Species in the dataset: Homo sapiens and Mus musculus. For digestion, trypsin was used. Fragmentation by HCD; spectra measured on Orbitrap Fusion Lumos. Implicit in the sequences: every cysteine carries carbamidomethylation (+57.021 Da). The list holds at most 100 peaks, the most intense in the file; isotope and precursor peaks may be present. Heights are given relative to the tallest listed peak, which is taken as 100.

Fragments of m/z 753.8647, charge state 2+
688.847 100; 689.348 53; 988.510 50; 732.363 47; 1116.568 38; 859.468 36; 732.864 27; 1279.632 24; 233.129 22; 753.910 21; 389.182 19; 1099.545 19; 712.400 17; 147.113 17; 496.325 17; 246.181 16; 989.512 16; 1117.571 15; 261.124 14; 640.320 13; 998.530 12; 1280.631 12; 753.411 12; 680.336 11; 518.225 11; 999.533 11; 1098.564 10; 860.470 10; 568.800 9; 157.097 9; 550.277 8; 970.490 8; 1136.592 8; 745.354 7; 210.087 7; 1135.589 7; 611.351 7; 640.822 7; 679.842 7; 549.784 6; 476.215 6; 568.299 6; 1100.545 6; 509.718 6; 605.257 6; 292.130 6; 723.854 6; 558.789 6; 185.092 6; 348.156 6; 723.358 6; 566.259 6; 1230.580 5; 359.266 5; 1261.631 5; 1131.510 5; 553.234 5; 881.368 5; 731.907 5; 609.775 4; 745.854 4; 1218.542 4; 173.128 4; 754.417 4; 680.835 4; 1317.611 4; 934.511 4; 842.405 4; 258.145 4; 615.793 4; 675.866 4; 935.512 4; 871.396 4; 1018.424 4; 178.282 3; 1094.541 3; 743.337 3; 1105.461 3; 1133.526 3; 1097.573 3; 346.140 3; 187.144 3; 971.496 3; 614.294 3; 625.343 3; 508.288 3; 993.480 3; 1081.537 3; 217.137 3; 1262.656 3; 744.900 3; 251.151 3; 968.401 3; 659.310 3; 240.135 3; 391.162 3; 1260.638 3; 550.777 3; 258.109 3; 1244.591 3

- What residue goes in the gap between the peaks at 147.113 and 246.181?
  Observed 99.068, residue mass 99.068, matched to valine (V).

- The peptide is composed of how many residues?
  12 residues long.

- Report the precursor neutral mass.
  Evaluating 2 × (m/z − 1.00728) gives 1505.715 Da.

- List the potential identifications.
  [+43.0058]-SPYQEFTDHLVK [90%]

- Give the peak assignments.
  147.113: y1
246.181: y2
359.266: y3
496.325: y4
611.351: y5
712.400: y6
859.468: y7
988.510: y8
1116.568: y9
558.789: y9++
1279.632: y10
640.320: y10++
688.847: y11++
391.162: b3
1098.564: y9-H2O
1099.545: y9-NH3
549.784: y9-H2O++
550.277: y9-NH3++
1261.631: y10-H2O
679.842: y11-H2O++
680.336: y11-NH3++
210.087: b2-H2O
745.354: precursor-NH3++
233.129: int. PY-CO
251.151: int. HL
258.109: int. QE
261.124: int. PY
292.130: int. YQ
389.182: int. PYQ
518.225: int. PYQE
550.777: y9-NH3++ iso1
640.822: y10++ iso1
680.835: y11-NH3++ iso1
689.348: y11++ iso1
745.854: precursor-NH3++ iso1
860.470: y7 iso1
989.512: y8 iso1
1100.545: y9-NH3 iso1
1117.571: y9 iso1
1280.631: y10 iso1

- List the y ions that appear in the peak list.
  y1, y2, y3, y4, y5, y6, y7, y8, y9, y10 and y11.